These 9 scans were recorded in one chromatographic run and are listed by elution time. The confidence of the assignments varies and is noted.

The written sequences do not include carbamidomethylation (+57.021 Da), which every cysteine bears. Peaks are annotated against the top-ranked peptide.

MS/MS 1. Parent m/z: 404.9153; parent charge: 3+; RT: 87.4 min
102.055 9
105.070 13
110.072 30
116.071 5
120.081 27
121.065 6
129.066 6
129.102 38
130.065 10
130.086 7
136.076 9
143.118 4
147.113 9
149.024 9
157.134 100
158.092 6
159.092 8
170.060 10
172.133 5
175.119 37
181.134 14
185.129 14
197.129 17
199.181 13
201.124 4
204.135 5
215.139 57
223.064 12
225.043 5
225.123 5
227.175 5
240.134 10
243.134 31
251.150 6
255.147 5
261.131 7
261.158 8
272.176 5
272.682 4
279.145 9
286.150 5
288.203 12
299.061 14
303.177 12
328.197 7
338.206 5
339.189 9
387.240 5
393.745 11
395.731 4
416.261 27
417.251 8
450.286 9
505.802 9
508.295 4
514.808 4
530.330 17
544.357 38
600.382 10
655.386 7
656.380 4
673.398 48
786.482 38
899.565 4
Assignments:
- 175.119: y1
- 303.177: y2
- 416.261: y3
- 544.357: y4
- 272.682: y4++
- 673.398: y5
- 786.482: y6
- 393.745: y6++
- 899.565: y7
- 450.286: y7++
- 514.808: y8++
- 185.129: b2
- 158.092: y1-NH3
- 286.150: y2-NH3
- 655.386: y5-H2O
- 328.197: y5-H2O++
- 505.802: y8-H2O++
- 157.134: a2
- 199.181: internal LL-CO
- 215.139: internal IE-CO
- 225.123: internal IE-H2O
- 227.175: internal LL
- 243.134: internal IE
- 102.055: imm E
Ranked matches: {"AIELLEKLQR": "99%"}
Elemental formula: C54H97N15O16; Mass error: +0.2 ppm; Share of listed intensity explained: 56%; Measured neutral mass: 1211.724 Da

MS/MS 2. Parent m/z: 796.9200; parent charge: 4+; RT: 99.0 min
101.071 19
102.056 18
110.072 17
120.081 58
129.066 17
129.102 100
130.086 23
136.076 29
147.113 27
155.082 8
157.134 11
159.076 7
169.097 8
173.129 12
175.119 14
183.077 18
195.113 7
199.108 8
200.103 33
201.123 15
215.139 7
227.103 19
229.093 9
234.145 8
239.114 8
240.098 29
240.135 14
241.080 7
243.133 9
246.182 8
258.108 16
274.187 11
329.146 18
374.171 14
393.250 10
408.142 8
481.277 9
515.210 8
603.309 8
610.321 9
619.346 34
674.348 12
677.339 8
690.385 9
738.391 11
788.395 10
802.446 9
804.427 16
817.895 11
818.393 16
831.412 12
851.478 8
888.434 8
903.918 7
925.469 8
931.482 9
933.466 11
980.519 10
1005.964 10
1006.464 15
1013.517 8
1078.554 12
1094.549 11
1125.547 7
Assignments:
- 147.113: y1
- 246.182: y2
- 393.250: y3
- 619.346: y5
- 690.385: y6
- 804.427: y7
- 933.466: y8
- 129.102: y1-H2O
- 130.086: y1-NH3
- 239.114: b2-H2O
- 240.098: b2-NH3
- 481.277: b4-NH3
- 610.321: b5-NH3
- 101.071: a1
- 374.171: internal PEF
- 515.210: internal QEEQ
- 102.056: imm E
- 120.081: imm F
Ranked matches: {"QQKLEQLELEKQKLQEEQENAPEFVK picked at isotope +1": "85%", "another sequence or form": "15%"}
Elemental formula: C139H227N37O48; Share of listed intensity explained: 43%; Measured neutral mass: 3183.651 Da (M+1 peak)

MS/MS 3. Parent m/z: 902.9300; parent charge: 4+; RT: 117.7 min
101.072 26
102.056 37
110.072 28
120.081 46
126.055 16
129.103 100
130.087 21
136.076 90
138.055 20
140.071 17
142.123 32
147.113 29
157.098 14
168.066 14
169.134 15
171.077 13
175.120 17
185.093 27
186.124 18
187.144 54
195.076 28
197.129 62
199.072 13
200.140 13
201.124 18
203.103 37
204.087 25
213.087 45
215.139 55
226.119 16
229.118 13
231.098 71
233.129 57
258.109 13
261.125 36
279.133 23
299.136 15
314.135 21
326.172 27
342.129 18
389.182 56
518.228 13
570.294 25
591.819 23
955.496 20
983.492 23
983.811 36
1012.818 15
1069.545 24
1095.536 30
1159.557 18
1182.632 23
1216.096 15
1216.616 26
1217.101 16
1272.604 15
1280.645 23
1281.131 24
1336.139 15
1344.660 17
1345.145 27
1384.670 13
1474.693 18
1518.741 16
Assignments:
- 147.113: y1
- 570.294: y4
- 955.496: y7
- 1069.545: y8
- 1182.632: y9
- 591.819: y9++
- 1384.670: y11
- 1095.536: y18++
- 1159.557: y19++
- 1216.096: y20++
- 1280.645: y21++
- 1344.660: y22++
- 983.492: y24+++
- 215.139: b2
- 129.103: y1-H2O
- 130.087: y1-NH3
- 1336.139: y22-NH3++
- 197.129: b2-H2O
- 326.172: b3-H2O
- 187.144: a2
- 314.135: internal ESP
- 389.182: internal PYQ
- 518.228: internal PYQE
- 101.072: imm Q
- 102.056: imm E
- 136.076: imm Y
Ranked matches: {"ITETESPYQELQGQRSDVYSDLNTQRPYYK": "90%"}
Elemental formula: C157H238N42O56; Mass error: -4.4 ppm; Share of listed intensity explained: 48%; Measured neutral mass: 3607.691 Da

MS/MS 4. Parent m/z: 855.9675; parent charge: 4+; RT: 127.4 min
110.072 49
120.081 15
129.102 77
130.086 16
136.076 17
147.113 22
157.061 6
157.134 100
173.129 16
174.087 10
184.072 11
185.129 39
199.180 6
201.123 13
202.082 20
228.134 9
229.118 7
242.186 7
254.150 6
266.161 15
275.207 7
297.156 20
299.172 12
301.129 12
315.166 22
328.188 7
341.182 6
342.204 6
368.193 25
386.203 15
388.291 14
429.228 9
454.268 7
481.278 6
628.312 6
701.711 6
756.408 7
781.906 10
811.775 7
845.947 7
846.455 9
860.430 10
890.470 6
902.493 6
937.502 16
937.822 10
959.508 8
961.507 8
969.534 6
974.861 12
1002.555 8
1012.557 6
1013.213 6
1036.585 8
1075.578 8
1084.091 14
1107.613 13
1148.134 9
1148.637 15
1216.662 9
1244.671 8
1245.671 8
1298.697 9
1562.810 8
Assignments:
- 147.113: y1
- 275.207: y2
- 388.291: y3
- 937.502: y7
- 1036.585: y8
- 1107.613: y9
- 1244.671: y10
- 1562.810: y13
- 781.906: y13++
- 845.947: y14++
- 902.493: y15++
- 1002.555: y17++
- 1084.091: y18++
- 1148.134: y19++
- 1216.662: y20++
- 974.861: y24+++
- 1012.557: y25+++
- 185.129: b2
- 299.172: b3
- 386.203: b4
- 129.102: y1-H2O
- 130.086: y1-NH3
- 1075.578: y18-NH3++
- 368.193: b4-H2O
- 481.278: b5-H2O
- 157.134: a2
- 173.129: internal SI-CO
- 174.087: internal NS-CO
- 184.072: internal NS-H2O
- 201.123: internal SI
- 202.082: internal NS
- 228.134: internal LN
- 229.118: internal ID
- 242.186: internal IK
- 266.161: internal HK
- 297.156: internal LNS-H2O
- 301.129: internal YH
- 315.166: internal LNS
- 328.188: internal IDV
- 342.204: internal IID
- 110.072: imm H
- 120.081: imm F
- 136.076: imm Y
- 846.455: y14++ M+1
- 1148.637: y19++ M+1
- 1245.671: y10 M+1
Ranked matches: {"ALNSIIDVYHKYSLIKGNFHAVYRDDLKK": "99%"}
Elemental formula: C158H246N42O43; Mass error: +1.6 ppm; Share of listed intensity explained: 86%; Measured neutral mass: 3419.841 Da

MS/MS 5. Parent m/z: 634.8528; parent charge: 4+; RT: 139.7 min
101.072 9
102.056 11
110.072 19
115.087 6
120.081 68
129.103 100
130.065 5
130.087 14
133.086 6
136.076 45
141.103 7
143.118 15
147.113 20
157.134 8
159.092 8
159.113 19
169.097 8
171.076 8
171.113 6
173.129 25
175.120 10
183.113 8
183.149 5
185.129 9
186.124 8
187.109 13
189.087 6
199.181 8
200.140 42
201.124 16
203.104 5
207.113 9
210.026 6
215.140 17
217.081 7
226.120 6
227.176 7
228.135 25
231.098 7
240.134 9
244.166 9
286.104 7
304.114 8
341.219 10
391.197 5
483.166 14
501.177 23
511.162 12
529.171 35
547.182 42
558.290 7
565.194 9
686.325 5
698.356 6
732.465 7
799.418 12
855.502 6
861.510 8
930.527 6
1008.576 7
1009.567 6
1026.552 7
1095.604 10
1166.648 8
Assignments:
- 147.113: y1
- 732.465: y6
- 861.510: y7
- 1008.576: y8
- 1095.604: y9
- 1166.648: y10
- 187.109: b2
- 129.103: y1-H2O
- 130.087: y1-NH3
- 244.166: y4-NH3++
- 930.527: y17-NH3++
- 169.097: b2-H2O
- 159.113: a2
- 286.104: internal STD-H2O
- 304.114: internal STD
- 102.056: imm E
- 120.081: imm F
Ranked matches: {"VSTDLGSGDKILALASFEVEKTKK": "90%"}
Elemental formula: C112H190N28O38; Mass error: +1.0 ppm; Share of listed intensity explained: 36%; Measured neutral mass: 2535.382 Da

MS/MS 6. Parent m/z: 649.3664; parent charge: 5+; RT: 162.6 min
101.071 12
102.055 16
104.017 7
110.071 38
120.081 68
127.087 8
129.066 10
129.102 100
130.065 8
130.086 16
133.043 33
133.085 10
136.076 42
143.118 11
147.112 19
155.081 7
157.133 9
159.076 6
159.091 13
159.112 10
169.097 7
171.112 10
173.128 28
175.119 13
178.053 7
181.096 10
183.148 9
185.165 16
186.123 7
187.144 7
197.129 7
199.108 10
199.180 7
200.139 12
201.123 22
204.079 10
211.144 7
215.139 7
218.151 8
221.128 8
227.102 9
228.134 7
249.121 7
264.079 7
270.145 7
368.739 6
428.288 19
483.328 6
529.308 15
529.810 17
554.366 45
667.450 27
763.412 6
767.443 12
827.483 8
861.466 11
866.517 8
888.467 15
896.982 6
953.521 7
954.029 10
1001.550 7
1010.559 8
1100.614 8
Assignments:
- 147.112: y1
- 218.151: y2
- 428.288: y4
- 767.443: y7
- 866.517: y8
- 861.466: y16++
- 896.982: y17++
- 953.521: y18++
- 186.123: b2
- 483.328: b5
- 554.366: b6
- 667.450: b7
- 827.483: b8
- 129.102: y1-H2O
- 130.086: y1-NH3
- 200.139: y2-H2O
- 201.123: y2-NH3
- 888.467: y17-NH3++
- 1001.550: y19-NH3++
- 169.097: b2-NH3
- 270.145: internal PTA
- 102.055: imm E
- 110.071: imm H
- 120.081: imm F
- 133.043: imm C(cam)
- 954.029: y18++ M+1
Ranked matches: {"KGLIAAICAGPTALLAHEIGFGSKVTTHPLAK": "90%"}
Elemental formula: C147H244N40O40S; Mass error: -1.6 ppm; Share of listed intensity explained: 57%; Measured neutral mass: 3241.796 Da

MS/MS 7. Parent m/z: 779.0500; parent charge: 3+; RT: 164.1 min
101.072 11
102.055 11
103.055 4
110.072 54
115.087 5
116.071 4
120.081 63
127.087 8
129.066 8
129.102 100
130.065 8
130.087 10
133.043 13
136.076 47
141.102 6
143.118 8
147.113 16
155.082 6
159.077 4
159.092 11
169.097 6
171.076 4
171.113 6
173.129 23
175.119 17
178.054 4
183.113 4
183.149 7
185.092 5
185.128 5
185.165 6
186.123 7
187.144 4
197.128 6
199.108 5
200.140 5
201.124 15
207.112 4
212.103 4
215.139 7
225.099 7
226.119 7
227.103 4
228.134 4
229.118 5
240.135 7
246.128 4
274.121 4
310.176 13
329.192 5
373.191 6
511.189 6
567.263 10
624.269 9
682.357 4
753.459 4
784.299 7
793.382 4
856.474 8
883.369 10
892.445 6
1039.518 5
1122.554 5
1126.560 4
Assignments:
- 147.113: y1
- 310.176: y2
- 682.357: y5
- 225.099: b2
- 511.189: b5
- 624.269: b6
- 784.299: b7
- 883.369: b8
- 129.102: y1-H2O
- 130.087: y1-NH3
- 373.191: internal LCV
- 110.072: imm H
- 133.043: imm C(cam)
- 136.076: imm Y
Ranked matches: {"HSDGNLCVKVTDDLVCLVYK": "90%"}
Elemental formula: C100H163N27O33S2; Mass error: -2.8 ppm; Share of listed intensity explained: 44%; Measured neutral mass: 2334.128 Da

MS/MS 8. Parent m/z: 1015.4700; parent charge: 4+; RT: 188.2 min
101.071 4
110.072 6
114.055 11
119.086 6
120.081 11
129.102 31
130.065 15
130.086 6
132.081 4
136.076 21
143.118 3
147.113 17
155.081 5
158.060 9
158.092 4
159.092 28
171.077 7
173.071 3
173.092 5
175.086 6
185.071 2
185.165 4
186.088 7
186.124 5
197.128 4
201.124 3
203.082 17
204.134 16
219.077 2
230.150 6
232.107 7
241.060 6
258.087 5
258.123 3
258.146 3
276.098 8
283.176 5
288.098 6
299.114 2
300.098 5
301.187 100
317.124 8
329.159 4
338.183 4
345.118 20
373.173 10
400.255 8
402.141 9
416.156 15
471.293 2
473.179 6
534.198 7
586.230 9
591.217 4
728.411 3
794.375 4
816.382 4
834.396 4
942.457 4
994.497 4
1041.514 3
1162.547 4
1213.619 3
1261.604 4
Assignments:
- 147.113: y1
- 204.134: y2
- 301.187: y3
- 400.255: y4
- 471.293: y5
- 728.411: y7
- 1213.619: y12
- 219.077: b2
- 276.098: b3
- 129.102: y1-H2O
- 130.086: y1-NH3
- 186.124: y2-H2O
- 283.176: y3-H2O
- 155.081: b2-CH4SO
- 258.087: b3-H2O
- 329.159: internal WAA
- 101.071: imm Q
- 136.076: imm Y
- 159.092: imm W
Ranked matches: {"M(+15.99)AGWNAYIDNLMADGTCQDAAIVGYKDSPSVWAAVPGK": "40%", "MAGWNAYIDNLM(+15.99)ADGTCQDAAIVGYKDSPSVWAAVPGK": "20%", "another sequence or form": "40%"}
Measured neutral mass: 4057.851 Da

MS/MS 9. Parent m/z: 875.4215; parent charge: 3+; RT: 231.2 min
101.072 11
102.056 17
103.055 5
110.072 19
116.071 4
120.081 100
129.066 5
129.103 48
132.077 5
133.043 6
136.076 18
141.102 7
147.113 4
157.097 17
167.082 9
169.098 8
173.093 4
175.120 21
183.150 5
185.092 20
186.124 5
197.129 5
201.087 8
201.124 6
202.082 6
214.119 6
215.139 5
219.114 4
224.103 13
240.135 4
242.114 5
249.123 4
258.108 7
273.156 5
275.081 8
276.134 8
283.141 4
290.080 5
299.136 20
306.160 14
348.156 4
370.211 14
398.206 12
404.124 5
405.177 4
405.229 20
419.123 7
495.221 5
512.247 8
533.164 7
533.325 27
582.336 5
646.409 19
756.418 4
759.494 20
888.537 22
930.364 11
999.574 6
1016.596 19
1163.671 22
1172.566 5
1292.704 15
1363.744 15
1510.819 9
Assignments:
- 175.120: y1
- 306.160: y2
- 405.229: y3
- 533.325: y4
- 646.409: y5
- 759.494: y6
- 888.537: y7
- 1016.596: y8
- 1163.671: y9
- 582.336: y9++
- 1292.704: y10
- 1363.744: y11
- 1510.819: y12
- 185.092: b2
- 999.574: y8-NH3
- 167.082: b2-H2O
- 157.097: a2
- 141.102: internal AP-CO
- 169.098: internal AP
- 173.093: internal AE-CO
- 186.124: internal VN-CO
- 201.087: internal AE
- 202.082: internal SGG
- 214.119: internal VN
- 219.114: internal FA
- 224.103: internal PSG-H2O
- 242.114: internal PSG
- 258.108: internal QE
- 275.081: internal NC
- 276.134: internal FQ
- 290.080: internal CE
- 299.136: internal PSGG
- 348.156: internal EFA
- 398.206: internal PSGGV
- 404.124: internal NCE
- 405.177: internal EFQ
- 419.123: internal CEE
- 512.247: internal PSGGVN
- 101.072: imm Q
- 102.056: imm E
- 120.081: imm F
- 133.043: imm C(cam)
Ranked matches: {"(+42.01)-AAPSGGVNCEEFAEFQELLKVMR": "99%"}
Elemental formula: C114H178N30O37S2; Mass error: +0.6 ppm; Share of listed intensity explained: 75%; Measured neutral mass: 2623.243 Da

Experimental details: The material is from Homo sapiens. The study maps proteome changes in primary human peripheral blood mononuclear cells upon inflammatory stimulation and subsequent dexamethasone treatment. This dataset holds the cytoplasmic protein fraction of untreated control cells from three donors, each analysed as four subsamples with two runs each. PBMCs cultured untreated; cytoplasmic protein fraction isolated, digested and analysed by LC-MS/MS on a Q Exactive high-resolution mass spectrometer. Recorded for this sample: material: peripheral blood mononuclear cells; treatment: untreated control; extract: cytoplasmic proteins; method: LC-MS/MS, Q Exactive. Proteolysis: trypsin. The spectra were recorded with HCD fragmentation.